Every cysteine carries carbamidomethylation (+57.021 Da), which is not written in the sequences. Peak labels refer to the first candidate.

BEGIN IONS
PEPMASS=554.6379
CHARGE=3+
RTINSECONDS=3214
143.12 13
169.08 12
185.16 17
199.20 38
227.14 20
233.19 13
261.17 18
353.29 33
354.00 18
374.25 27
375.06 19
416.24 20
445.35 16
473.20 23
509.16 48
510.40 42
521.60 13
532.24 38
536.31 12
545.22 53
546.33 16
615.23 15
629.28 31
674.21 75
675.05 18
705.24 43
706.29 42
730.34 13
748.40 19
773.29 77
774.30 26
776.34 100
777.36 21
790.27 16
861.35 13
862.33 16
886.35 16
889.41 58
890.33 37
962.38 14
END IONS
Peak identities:
  416.24 y3
  545.22 y4
  674.21 y5
  773.29 y6
  886.35 y7
  532.24 b4
  629.28 b5
  776.34 b6
  889.41 b7
  445.35 b7²⁺
  546.33 y4 iso1
  675.05 y5 iso1
  774.30 y6 iso1
  777.36 b6 iso1
  890.33 b7 iso1
Hits:
1. IRFDPFIVEEIQR [0.99]
PTMs: none | Formula: C77H120N20O21 | Calculated monoisotopic mass: 1660.8937 Da | Share of listed intensity explained: 52% | Source protein: Sorting nexin-14 (SNX14, Q9Y5W7) | Protein positions: 409-421 | Species: Homo sapiens

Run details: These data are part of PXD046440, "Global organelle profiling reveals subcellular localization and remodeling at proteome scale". Species listed for the study: Homo sapiens and Human coronavirus OC43. Sample conditions: strain: HEK293; material: cells. Digest: trypsin. Which instrument and fragmentation? Orbitrap Fusion Lumos and HCD. Fragment masses are of low resolution, good to about 0.5 m/z.